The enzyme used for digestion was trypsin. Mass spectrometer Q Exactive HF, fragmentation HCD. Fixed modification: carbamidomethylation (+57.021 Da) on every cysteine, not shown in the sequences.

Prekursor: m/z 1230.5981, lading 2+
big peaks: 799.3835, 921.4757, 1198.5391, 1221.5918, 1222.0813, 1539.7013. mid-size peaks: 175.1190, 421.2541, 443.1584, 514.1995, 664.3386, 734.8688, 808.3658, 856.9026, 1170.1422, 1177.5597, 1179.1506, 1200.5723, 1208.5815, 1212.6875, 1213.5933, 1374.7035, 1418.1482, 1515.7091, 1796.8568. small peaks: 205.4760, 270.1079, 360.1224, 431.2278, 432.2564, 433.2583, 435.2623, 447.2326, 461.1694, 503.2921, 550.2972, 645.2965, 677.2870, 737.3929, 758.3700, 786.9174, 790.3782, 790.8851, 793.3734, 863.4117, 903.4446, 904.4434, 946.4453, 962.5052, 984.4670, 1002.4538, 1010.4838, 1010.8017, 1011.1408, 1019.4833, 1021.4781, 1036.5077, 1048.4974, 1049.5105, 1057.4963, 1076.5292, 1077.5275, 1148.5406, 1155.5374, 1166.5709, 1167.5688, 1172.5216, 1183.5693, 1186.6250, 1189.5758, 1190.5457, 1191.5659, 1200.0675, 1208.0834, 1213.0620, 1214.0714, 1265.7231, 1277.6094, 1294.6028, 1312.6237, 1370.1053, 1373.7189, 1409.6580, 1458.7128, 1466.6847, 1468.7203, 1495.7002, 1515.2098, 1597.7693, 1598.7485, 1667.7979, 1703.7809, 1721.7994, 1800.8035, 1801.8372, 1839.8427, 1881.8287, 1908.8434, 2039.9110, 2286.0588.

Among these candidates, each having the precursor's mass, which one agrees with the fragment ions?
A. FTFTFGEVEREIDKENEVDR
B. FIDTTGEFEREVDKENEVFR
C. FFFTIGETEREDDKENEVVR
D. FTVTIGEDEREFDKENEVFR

It's D: FTVTIGEDEREFDKENEVFR.

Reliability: confident
Fragment annotation: 175.1190: y_1, 421.2541: y_3, 550.2972: y_4, 664.3386: y_5, 793.3734: y_6, 921.4757: y_7, 1036.5077: y_8, 1183.5693: y_9, 1312.6237: y_10, 1468.7203: y_11, 734.8688: y_11^2+, 1597.7693: y_12, 799.3835: y_12^2+, 856.9026: y_13^2+, 863.4117: b_8, 1148.5406: b_10, 1277.6094: b_11, 1539.7013: b_13, 1667.7979: b_14, 1796.8568: b_15, 2039.9110: b_17, 2286.0588: b_19, 904.4434: y_7-NH3, 1019.4833: y_8-NH3, 1166.5709: y_9-NH3, 1294.6028: y_10-H2O, 790.3782: y_12-H2O^2+, 790.8851: y_12-NH3^2+, 1881.8287: y_15-NH3, 1048.4974: y_17-NH3^2+, 431.2278: b_4-H2O, 1221.5918: parent-H2O^2+, 1222.0813: parent-NH3^2+, 1167.5688: y_9-NH3 13C